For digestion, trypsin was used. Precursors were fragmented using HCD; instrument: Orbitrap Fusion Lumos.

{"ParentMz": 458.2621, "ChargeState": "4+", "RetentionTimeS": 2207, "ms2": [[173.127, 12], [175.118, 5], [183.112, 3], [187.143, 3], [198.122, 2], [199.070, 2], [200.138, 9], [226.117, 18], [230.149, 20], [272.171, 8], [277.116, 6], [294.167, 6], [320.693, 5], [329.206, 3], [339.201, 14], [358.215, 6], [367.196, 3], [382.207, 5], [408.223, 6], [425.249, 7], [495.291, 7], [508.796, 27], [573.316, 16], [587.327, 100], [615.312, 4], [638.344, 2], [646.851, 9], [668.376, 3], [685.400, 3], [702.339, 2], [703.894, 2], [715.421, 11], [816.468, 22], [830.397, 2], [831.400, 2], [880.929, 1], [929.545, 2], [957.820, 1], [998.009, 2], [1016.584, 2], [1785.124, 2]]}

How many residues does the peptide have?
16 residues.

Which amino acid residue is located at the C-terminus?
R (arginine).

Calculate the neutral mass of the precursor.
The calculation (m/z − 1.00728) × 4 returns 1829.019 Da.

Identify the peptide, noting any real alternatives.
AKPQLFESITKPAFPR, probability 99%

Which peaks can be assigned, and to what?
175.118 y1, 272.171 y2, 587.327 y5, 294.167 y5 2+, 715.421 y6, 358.215 y6 2+, 816.468 y7, 929.545 y8, 1016.584 y9, 508.796 y9 2+, 573.316 y10 2+, 646.851 y11 2+, 200.138 b2, 425.249 b4, 685.400 b6, 183.112 b2-NH3, 408.223 b4-NH3, 668.376 b6-NH3, 198.122 internal PQ-CO, 226.117 internal PQ, 230.149 internal TK, 277.116 internal FE, 339.201 internal PQL, 615.312 internal PQLFE, 702.339 internal PQLFES

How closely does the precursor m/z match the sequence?
Expected m/z 458.2623; deviation -0.4 ppm.

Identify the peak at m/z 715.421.
The ion y6 accounts for m/z 715.421: the last 6 residues (KPAFPR), charge 1+.

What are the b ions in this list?
b2, b4 and b6.

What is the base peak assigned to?
The peak at m/z 587.327 belongs to y5, i.e. the last 5 residues (PAFPR), charge 1+.